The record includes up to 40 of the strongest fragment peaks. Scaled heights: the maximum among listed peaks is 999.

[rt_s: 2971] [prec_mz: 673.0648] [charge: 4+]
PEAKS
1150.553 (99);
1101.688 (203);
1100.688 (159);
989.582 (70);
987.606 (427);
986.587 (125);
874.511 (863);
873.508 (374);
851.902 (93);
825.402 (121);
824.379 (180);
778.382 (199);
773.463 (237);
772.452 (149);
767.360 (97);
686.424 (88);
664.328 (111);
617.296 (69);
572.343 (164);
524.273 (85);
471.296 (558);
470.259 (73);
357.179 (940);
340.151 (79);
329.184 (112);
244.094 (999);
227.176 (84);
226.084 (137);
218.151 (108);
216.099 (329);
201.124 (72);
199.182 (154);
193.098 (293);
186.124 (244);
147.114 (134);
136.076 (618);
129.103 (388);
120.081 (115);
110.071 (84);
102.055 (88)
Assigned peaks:
  102.06 immonium E
  110.07 immonium H
  120.08 immonium F
  129.10 y1-H2O
  136.08 immonium Y
  147.11 y1
  193.10 a2
  524.27 y4
  767.36 y6
  778.38 b15^2+
  824.38 y7
  851.90 b16^2+
Suggested sequence: GYGKPSLGGPFHLEDM[Oxidation]YGNEFTEK, probability 90%
Mods: oxidation on M16 | Formula: C121H173N29O39S | Mass error: +5.0 ppm | Taxon: Saccharomyces cerevisiae | Order not fixed by the main ion series: G1-D15, N19-E20, F21-E23

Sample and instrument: The sample is from Saccharomyces cerevisiae. The sample: material: mitochondria; genotype: fmp40 deletion; method: Orbitrap Exploris 480, DDA positive mode. Cleaved with trypsin. Precursors were fragmented using HCD.